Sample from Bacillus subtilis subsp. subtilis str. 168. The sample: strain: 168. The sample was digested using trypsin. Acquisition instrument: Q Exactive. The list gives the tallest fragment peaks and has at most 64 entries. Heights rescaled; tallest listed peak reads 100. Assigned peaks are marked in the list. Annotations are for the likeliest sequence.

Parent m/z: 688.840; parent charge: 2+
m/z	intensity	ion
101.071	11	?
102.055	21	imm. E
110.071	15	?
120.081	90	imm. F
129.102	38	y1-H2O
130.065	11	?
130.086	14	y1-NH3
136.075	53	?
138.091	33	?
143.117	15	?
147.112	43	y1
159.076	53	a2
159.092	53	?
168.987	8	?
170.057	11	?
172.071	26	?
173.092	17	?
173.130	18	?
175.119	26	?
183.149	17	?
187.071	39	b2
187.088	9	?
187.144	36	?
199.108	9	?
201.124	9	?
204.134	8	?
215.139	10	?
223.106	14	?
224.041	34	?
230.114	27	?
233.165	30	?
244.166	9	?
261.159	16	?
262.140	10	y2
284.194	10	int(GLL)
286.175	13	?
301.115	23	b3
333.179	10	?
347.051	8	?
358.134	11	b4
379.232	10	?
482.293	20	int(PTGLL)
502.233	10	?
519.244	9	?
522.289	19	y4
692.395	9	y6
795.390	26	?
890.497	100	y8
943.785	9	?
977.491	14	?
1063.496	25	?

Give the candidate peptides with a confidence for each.
DANGEPTGLLFDK
Assignment confidence: almost certain
Other candidates: none

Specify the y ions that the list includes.
y1, y2, y4, y6 and y8.

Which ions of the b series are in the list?
b2, b3 and b4.

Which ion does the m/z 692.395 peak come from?
The ion y6 accounts for m/z 692.395: the last 6 residues (GLLFDK), charge 1+.